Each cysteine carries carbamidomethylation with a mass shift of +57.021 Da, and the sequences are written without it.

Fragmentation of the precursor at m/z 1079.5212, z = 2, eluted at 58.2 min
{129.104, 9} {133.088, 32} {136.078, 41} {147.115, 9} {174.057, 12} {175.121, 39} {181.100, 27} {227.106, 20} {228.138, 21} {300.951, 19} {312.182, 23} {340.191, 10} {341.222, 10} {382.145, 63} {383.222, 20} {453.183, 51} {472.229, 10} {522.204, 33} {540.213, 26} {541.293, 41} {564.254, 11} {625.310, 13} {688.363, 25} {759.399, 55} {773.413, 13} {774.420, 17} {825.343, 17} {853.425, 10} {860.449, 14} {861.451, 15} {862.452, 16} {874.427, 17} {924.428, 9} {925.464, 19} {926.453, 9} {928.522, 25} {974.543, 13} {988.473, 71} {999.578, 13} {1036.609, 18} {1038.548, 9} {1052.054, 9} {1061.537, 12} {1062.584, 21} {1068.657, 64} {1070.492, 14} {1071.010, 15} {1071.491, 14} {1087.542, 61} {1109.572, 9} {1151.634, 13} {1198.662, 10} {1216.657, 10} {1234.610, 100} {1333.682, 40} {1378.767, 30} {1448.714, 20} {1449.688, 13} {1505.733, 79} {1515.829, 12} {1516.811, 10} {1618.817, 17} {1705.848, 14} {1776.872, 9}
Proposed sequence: YW[+31.9898]ASLGDVFVNDAFGTAHR
Match probability: 0.90
Also possible: none close
Chemical formula: C98H136N26O30; Calculated monoisotopic mass: 2156.9916 Da; Backbone bonds with an ion: 16 of 18; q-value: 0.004
Explained peaks:
- y1, 175.121
- y2, 312.182
- y3, 383.222
- y5, 541.293
- y6, 688.363
- y7, 759.399
- y8, 874.427
- y9, 988.473
- y10, 1087.542
- y11, 1234.610
- y12, 1333.682
- y13, 1448.714
- y14, 1505.733
- y15, 1618.817
- y16, 1705.848
- y16²⁺, 853.425
- b2, 382.145
- b3, 453.183
- b4, 540.213
- b8, 924.428
- b9, 1071.491
- b4-H2O, 522.204
- parent-NH3²⁺, 1071.010
- imm Y, 136.078

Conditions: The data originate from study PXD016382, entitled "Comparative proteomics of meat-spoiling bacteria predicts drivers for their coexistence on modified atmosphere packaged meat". Sample details: material: bacterial cells; medium: meat simulation medium; time: exponential growth phase. Digestion of the proteins employed trypsin. Mass spectrometer: Q Exactive HF-X. Fragmentation method: HCD.